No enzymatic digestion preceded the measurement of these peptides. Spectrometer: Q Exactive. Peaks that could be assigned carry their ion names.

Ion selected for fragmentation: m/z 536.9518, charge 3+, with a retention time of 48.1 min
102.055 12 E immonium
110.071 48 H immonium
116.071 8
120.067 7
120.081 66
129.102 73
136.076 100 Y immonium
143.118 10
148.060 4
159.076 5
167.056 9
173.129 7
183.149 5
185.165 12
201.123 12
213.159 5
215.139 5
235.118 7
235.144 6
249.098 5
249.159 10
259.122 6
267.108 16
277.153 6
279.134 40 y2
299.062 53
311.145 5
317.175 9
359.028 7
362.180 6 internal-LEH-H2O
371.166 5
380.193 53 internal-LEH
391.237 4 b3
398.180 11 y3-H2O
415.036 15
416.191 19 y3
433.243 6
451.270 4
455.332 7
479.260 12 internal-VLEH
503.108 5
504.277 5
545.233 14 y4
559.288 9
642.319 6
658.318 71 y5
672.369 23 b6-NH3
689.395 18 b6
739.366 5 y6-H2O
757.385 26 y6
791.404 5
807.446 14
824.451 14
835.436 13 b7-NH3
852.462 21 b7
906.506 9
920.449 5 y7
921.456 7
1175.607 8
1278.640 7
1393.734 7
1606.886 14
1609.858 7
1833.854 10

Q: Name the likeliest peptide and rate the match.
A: VKYIANYVLEHPY 99%

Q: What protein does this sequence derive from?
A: Carboxypeptidase B (Cpb1, B2RS76), residues 403 to 415.

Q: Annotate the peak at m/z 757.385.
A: The peak at m/z 757.385 comes from y6, that is, the last 6 residues (VLEHPY), charge 1+.

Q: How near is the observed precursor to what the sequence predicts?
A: The calculated m/z comes out at 536.9522, for an error of -0.8 ppm.

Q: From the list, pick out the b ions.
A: b3, b6 and b7.